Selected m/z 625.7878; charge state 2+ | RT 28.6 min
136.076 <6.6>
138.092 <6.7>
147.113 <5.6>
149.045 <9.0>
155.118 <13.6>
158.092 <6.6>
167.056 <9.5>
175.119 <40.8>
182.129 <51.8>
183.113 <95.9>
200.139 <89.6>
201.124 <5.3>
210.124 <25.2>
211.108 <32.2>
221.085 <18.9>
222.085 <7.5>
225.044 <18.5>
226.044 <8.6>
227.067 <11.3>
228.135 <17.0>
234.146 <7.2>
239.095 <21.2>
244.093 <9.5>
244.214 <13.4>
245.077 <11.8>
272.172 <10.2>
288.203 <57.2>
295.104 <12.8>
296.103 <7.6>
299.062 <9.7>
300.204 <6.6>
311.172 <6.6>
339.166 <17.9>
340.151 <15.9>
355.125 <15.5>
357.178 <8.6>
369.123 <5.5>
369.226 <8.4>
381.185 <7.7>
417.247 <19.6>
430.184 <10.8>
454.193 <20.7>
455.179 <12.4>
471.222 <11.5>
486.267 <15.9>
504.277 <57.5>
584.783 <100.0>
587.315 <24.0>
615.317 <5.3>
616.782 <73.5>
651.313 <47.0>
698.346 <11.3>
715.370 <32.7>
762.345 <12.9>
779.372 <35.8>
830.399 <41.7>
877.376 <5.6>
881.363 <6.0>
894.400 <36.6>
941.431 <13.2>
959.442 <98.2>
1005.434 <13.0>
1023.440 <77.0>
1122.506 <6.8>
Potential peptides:
1) QVEDQM[Oxidation]SELR [almost certain, 99%]
PTMs: oxidation on M6
Monoisotopic mass: 1249.5609 Da
Share of listed intensity explained: 65%
Bonds covered: 9 of 9
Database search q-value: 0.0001
Protein's organism: Entamoeba histolytica
Order not shown by the fragments: none
Annotation: 959.442 y8-CH4SO; 200.139 a2; 1023.440 y8; 616.782 p-H2O++; 504.277 y4; 288.203 y2; 651.313 y5; 830.399 y7-CH4SO; 175.119 y1; 894.400 y7; 779.372 y6; 715.370 y6-CH4SO; 211.108 b2-NH3; 210.124 b2-H2O; 587.315 y5-CH4SO; 454.193 b4-H2O; 417.247 y3; 339.166 b3-H2O; 228.135 b2; 486.267 y4-H2O; 340.151 b3-NH3; 1005.434 y8-H2O; 762.345 y6-NH3; 455.179 b4-NH3; 245.077 int ED; 227.067 int ED-H2O; 244.093 int DQ; 357.178 b3; 381.185 y6-H2O++; 1122.506 y9; 158.092 y1-NH3; 877.376 y7-NH3

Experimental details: The sample was sourced from Entamoeba histolytica HM-1:IMSS. Conditions of this sample: strain: HM-1:IMSS; material: trophozoites; genotype: empty vector (pEhEx-HA mock); treatment: DSP crosslinking; medium: BIS medium; extract: anti-HA co-immunoprecipitation eluate. The protein sample was treated with trypsin for digestion. Data were collected on Orbitrap Fusion Lumos.